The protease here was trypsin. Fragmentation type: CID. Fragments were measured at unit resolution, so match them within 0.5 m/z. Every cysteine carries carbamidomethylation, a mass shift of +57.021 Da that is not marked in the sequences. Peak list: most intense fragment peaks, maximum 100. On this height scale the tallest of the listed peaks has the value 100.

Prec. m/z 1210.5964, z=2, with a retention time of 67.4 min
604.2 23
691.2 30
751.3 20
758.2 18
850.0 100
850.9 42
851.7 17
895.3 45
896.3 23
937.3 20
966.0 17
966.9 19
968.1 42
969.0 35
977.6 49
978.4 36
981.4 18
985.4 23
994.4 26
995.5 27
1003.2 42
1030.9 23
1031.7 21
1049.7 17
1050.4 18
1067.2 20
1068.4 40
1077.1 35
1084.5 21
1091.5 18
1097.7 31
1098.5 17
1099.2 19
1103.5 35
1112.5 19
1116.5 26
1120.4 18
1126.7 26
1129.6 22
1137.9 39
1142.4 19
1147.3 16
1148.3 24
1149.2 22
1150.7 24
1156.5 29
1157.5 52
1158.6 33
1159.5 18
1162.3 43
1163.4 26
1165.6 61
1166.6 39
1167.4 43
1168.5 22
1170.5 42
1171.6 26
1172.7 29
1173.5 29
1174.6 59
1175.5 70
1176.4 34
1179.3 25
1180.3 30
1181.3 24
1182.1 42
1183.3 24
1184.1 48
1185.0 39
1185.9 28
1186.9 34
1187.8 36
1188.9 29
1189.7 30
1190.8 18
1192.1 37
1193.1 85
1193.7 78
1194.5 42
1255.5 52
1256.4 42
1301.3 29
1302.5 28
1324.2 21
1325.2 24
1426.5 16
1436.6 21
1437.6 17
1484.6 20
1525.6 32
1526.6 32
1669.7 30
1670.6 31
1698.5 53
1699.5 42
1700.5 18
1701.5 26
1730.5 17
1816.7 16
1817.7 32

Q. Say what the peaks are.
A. y7 691.2, y9 +GF 895.3, y10 +V 994.4, y12 +NF 1255.5, y16 1669.7, y18(2+) +HF 977.6, y20(2+) +QA 1077.1, y21(2+) +V 1126.7, b7 751.3, b9 +GE 937.3, b10 +L 1050.4, b11 +D 1165.6, b13 +NF 1426.5, b14 +V 1525.6, b6 or y6 604.2, y17 or b17 1816.7, y9 iso1 896.3, b11 iso1 1166.6, y12 iso1 1256.4, b14 iso1 1526.6, y16 iso1 1670.6

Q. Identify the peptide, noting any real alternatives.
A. APVQAHFGELDNFVGFSDVTAAK, confident, 99%

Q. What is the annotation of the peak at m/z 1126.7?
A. m/z: 1126.7 | Ion: y21(2+) | Description: the last 21 residues (VQAHFGELDNFVGFSDVTAAK), charge 2+

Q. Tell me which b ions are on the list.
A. b7, b9, b10, b11, b13 and b14.